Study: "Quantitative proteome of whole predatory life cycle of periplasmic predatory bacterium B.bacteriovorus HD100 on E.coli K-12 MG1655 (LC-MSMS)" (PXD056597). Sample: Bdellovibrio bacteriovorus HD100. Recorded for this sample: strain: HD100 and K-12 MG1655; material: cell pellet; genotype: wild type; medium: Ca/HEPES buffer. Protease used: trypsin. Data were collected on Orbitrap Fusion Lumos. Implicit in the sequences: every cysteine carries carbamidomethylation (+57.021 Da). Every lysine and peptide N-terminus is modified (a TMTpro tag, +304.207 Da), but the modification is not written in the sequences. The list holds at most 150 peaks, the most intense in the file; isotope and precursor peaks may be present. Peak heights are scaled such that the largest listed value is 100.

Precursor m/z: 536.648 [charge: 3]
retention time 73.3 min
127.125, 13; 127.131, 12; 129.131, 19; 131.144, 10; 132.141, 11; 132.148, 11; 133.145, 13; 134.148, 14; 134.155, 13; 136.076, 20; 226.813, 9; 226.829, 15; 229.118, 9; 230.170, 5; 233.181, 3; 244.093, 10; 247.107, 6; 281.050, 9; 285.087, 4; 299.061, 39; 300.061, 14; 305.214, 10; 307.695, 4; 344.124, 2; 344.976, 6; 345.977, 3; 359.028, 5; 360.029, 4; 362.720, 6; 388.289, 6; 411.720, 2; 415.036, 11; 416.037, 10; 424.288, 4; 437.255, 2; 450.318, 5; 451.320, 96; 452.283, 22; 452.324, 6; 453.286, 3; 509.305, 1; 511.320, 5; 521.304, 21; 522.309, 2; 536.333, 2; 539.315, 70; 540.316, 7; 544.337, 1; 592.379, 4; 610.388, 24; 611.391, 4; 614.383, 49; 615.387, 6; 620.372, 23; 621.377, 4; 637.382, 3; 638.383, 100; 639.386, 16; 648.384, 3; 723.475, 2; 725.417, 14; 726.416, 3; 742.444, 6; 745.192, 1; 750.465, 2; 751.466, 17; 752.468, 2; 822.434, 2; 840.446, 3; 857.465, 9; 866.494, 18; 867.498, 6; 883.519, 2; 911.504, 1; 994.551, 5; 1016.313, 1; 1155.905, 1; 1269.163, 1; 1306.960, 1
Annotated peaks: [(127.13, "reporter ion"), (127.13, "reporter ion"), (129.13, "reporter ion"), (131.14, "reporter ion"), (132.14, "reporter ion"), (132.15, "reporter ion"), (133.15, "reporter ion"), (134.15, "reporter ion"), (134.16, "reporter ion"), (136.08, "imm Y"), (229.12, "internal ID"), (244.09, "internal DQ"), (305.21, "tag ion"), (307.70, "y2++"), (424.29, "a1+"), (451.32, "y1+"), (452.28, "b1+"), (452.32, "y1+ 13C"), (453.29, "b1+ 13C"), (511.32, "a2+"), (521.30, "b2-H2O+"), (522.31, "b2-H2O+ 13C"), (539.32, "b2+"), (540.32, "b2+ 13C"), (610.39, "a3+"), (611.39, "a3+ 13C"), (614.38, "y2+"), (615.39, "y2+ 13C"), (620.37, "b3-H2O+"), (621.38, "b3-H2O+ 13C"), (638.38, "b3+"), (639.39, "b3+ 13C"), (723.48, "a4+"), (725.42, "y3-NH3+"), (726.42, "y3-NH3+ 13C"), (742.44, "y3+"), (751.47, "b4+"), (752.47, "b4+ 13C"), (840.45, "y4-NH3+"), (857.47, "y4+"), (866.49, "b5+"), (867.50, "b5+ 13C"), (994.55, "b6+")]
Ranked matches: {"FSVIDQYK": 0.99}
Modified residues: only the fixed ones | Elemental formula: C63[13C]14H120N12[15N]4O20 | Theoretical neutral mass: 1606.9216 Da | Matched intensity: 79% | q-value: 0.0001 | Organism: Bdellovibrio bacteriovorus | Observed mass: 1606.922 Da | Residues the ladder does not order: none